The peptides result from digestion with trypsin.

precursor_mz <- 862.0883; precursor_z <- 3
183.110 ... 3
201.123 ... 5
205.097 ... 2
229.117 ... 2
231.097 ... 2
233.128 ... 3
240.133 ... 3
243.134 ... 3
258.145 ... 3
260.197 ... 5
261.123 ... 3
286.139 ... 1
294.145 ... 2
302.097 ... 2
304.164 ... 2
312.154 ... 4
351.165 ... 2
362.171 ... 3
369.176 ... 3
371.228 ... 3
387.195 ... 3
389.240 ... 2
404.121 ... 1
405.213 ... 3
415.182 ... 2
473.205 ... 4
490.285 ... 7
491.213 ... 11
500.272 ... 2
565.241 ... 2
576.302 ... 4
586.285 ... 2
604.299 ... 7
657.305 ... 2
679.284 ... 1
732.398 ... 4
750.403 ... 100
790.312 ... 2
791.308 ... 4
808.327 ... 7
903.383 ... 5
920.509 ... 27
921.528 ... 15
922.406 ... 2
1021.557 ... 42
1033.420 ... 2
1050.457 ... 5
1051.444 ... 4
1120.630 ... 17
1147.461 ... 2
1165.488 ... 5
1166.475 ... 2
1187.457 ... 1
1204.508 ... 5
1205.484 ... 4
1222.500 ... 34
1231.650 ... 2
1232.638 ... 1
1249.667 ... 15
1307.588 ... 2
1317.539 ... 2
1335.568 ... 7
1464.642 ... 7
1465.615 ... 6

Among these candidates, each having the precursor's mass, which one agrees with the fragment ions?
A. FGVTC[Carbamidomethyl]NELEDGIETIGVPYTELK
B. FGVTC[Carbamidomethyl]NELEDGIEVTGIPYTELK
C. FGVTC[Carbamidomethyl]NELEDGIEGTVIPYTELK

Answer: B

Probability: 99%
Ion assignments:
ion	m/z
y6	750.403
y9	1021.557
b11	1222.500
y8	920.509
y10	1120.630
y11	1249.667
internal PYTE	491.213
b7	808.327
y4	490.285
b13	1464.642
internal PYTEL	604.299
b12	1335.568
internal VT	201.123
b9	1050.457
y2	260.197
b10	1165.488
b11-H2O	1204.508
b11-NH3	1205.484
b7-NH3	791.308
y6-H2O	732.398
internal PYT	362.171
internal PY-CO	233.128
internal EL	243.134
b4-H2O	387.195
internal PY	261.123
y3-H2O	371.228
internal GVT-H2O	240.133
b4	405.213
internal GVT	258.145
b9-NH3	1033.420
internal EV	229.117
y3	389.240
internal LEDG	415.182
internal EDG	302.097
b2	205.097
b10-H2O	1147.461
b5	565.241
internal TE	231.097
a12	1307.588
b3	304.164
y11-H2O	1231.650
b7-H2O	790.312
y11-NH3	1232.638
internal C[Carbamidomethyl]NE	404.121
b6	679.284
internal DGI	286.139